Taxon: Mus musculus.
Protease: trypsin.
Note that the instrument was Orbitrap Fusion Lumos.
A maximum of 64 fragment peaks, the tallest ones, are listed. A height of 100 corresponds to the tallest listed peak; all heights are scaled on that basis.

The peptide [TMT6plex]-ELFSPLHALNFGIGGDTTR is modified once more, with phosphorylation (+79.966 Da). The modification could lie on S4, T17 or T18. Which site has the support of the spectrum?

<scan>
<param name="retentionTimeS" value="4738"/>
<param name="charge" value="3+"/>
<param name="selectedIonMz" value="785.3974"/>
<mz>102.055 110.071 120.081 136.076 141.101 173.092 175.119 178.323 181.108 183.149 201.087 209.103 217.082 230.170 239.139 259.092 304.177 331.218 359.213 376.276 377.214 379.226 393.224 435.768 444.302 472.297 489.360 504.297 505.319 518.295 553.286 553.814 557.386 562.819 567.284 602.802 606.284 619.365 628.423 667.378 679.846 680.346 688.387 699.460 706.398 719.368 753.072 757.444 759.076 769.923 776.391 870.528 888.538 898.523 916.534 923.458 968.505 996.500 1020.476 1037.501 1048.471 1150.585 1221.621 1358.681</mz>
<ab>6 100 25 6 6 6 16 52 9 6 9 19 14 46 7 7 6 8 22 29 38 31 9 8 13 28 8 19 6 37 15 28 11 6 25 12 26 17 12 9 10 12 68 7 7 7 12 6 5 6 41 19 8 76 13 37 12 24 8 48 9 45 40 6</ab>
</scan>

It is on S4, making the peptide [TMT6plex]-ELFS[Phospho]PLHALNFGIGGDTTR. Modification at S4 explains y8 at 776.391, y10 at 1037.501 and y11 at 1150.585; modification at T17 does not. S4 fits y8 at 776.391, y10 at 1037.501 and y11 at 1150.585; the alternative, T18, fails to.

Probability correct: 0.99
Peaks accounted for: 175.119 y1 | 377.214 y3 | 606.284 y6 | 719.368 y7 | 776.391 y8 | 923.458 y9 | 1037.501 y10 | 1150.585 y11 | 1221.621 y12 | 1358.681 y13 | 679.846 y13^2+ | 359.213 b1 | 472.297 b2 | 619.365 b3 | 996.500 b6 | 567.284 b7^2+ | 602.802 b8^2+ | 1020.476 y10-NH3 | 688.387 b4-H3PO4 | 898.523 b6-H3PO4 | 518.295 b7-H3PO4^2+ | 553.814 b8-H3PO4^2+ | 667.378 b10-H3PO4^2+ | 331.218 a1 | 444.302 a2 | 968.505 a6 | 181.108 internal HA-CO | 209.103 internal HA | 217.082 internal DT | 102.055 imm E | 110.071 imm H | 120.081 imm F | 230.170 tag ion | 680.346 y13^2+ isotope